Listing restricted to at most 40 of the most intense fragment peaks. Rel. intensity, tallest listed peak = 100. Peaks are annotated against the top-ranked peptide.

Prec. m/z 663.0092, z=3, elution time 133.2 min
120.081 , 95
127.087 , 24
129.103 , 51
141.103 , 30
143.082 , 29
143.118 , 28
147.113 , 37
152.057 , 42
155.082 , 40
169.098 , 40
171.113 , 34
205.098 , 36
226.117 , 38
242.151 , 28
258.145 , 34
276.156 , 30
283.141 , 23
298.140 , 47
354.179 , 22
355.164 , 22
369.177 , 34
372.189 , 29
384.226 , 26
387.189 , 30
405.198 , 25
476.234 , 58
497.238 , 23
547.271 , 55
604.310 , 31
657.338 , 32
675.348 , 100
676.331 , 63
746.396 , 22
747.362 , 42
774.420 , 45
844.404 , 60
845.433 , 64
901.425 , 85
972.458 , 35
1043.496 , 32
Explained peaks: 147.113 (y1 +K); 276.156 (y2 +E); 405.198 (y3 +E); 476.234 (y4 +A); 547.271 (y5 +A); 747.362 (y7 +AE); 844.404 (y8 +P); 901.425 (y9 +G); 972.458 (y10 +A); 1043.496 (y11 +A); 205.098 (b2 +FG); 604.310 (b7); 675.348 (b8 +A); 774.420 (b9 +V); 129.103 (y1-H2O); 258.145 (y2-H2O); 387.189 (y3-H2O); 657.338 (p-NH3+++); 127.087 (int GP-CO); 141.103 (int PA-CO); 143.082 (int AA); 143.118 (int AV-CO); 155.082 (int GP); 169.098 (int PA); 171.113 (int AV); 226.117 (int AGP); 242.151 (int AAV); 298.140 (int PAE); 355.164 (int GPAE); 369.177 (int PAEA); 120.081 (immonium F)
Interpretation: FGVSAAAAVAVAAGPAEAAEEK
Estimated confidence: 99%
Chemical formula: C87H139N23O30 | Error: -0.0 ppm | Share of listed intensity explained: 81% | Backbone bonds with an ion: 14 of 21 | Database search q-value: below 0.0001 | From protein: Large ribosomal subunit protein bL12 (rplL, B4EYV0) | Residues: 31-52 | Species: Proteus mirabilis | Precursor neutral mass: 1986.006 Da | Stretches of unproven order: F1-G2, V3-A7, A10-V11, A16-E17

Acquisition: Species in the dataset: Candida albicans and Proteus mirabilis HI4320. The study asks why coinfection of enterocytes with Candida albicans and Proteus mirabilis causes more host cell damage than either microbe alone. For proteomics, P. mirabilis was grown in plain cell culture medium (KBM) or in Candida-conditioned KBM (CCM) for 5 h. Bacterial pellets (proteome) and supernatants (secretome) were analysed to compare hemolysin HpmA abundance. Conditions of this sample: strain: HI4320; medium: KBM cell culture medium; treatment: none (unconditioned medium); time: 5 h. Digestion: trypsin. Data were collected on Q Exactive HF.